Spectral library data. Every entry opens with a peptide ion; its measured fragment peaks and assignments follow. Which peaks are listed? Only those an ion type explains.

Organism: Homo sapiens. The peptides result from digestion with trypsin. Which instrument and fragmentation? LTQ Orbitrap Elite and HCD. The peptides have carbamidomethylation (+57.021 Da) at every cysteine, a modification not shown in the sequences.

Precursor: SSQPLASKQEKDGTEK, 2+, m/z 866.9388
[101.071,79] <immonium Q>
[129.103,9] <y_1-H2O>
[147.077,4] <a_2>
[147.113,6] <y_1>
[157.061,11] <b_2-H2O>
[175.071,5] <b_2>
[183.150,14] <internal PL-CO>
[211.145,11] <internal PL>
[258.146,7] <y_2-H2O>
[276.158,5] <y_2>
[282.182,13] <internal PLA>
[285.120,16] <b_3-H2O>
[303.131,11] <b_3>
[369.214,6] <internal PLAS>
[400.185,12] <b_4>
[416.214,6] <y_4-H2O>
[434.225,35] <y_4>
[497.308,8] <internal PLASK>
[513.266,10] <b_5>
[549.248,14] <y_5>
[566.293,5] <b_6-H2O>
[584.305,7] <b_6>
[610.811,9] <y_11^2+>
[677.356,12] <y_6>
[706.874,15] <y_13-H2O^2+>
[715.877,100] <y_13^2+>
[770.902,9] <y_14-H2O^2+>
[771.405,22] <y_14-NH3^2+>
[771.901,24] <y_14-NH3^2+ 13C>
[806.391,7] <y_7>
[857.936,25] <precursor-H2O^2+>
[858.434,35] <precursor-NH3^2+>
[916.426,4] <y_8-H2O>
[917.426,8] <y_8-NH3>
[927.486,4] <b_9>
[934.443,12] <y_8>
[1062.544,11] <y_9>
[1131.555,4] <y_10-H2O>
[1149.571,33] <y_10>
[1220.615,29] <y_11>
[1299.677,12] <b_12>
[1333.704,5] <y_12>
[1412.735,6] <y_13-H2O>
[1430.748,40] <y_13>
Confidence in the match: confident

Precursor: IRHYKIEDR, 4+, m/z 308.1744
[102.056,43] <immonium E>
[110.072,60] <immonium H>
[112.087,19] <immonium R-NH3>
[136.076,56] <immonium Y>
[175.119,100] <y_1>
[253.166,21] <b_2-NH3>
[270.196,14] <b_2>
[290.147,45] <y_2>
[303.674,19] <precursor-H2O^4+>
[320.836,12] <y_7^3+>
[330.689,13] <y_5^2+>
[349.710,17] <b_5^2+>
[372.869,25] <y_8^3+>
[401.178,28] <y_3-H2O>
[419.189,52] <y_3>
[532.275,39] <y_4>
[570.313,21] <b_4>
[660.369,12] <y_5>
Confidence in the match: confident